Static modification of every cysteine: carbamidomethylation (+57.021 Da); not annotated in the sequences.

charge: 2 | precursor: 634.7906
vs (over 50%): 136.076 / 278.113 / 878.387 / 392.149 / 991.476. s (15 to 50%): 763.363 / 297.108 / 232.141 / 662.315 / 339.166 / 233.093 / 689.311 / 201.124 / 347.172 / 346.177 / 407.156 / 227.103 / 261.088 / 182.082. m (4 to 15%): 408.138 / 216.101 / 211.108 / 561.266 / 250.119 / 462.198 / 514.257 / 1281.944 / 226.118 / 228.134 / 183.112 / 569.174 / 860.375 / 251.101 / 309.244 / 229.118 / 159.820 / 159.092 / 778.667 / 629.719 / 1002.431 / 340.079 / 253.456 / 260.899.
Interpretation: YNIDTTVDDGR 99%
PTMs: none | Elemental formula: C52H81N15O22 | Theoretical neutral mass: 1267.5681 Da | Cleavages seen: 8 of 10 | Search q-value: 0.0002 | From protein: DNA, SC111 (AO090701000510, Q2U8A3) | Protein positions: 196-206 | Taxon: Aspergillus oryzae
Ion assignments: immonium Y 136.076 | int TV-H2O 183.112 | int TV 201.124 | int NI 228.134 | int ID 229.118 | y2 232.141 | a2 250.119 | b2-NH3 261.088 | b2 278.113 | y3 347.172 | y4 462.198 | y5 561.266 | y6 662.315 | y7 763.363 | y8-H2O 860.375 | y8 878.387 | y9 991.476

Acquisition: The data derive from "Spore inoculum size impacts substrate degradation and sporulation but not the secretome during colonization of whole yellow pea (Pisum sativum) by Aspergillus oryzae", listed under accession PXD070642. The study covers Lathyrus oleraceus and Aspergillus oryzae RIB40. The sample: material: aqueous extract of colonized pea; time: 7 days; medium: whole yellow pea (solid-state fermentation). Digest: trypsin. Instrument for these spectra: Orbitrap Exploris 480.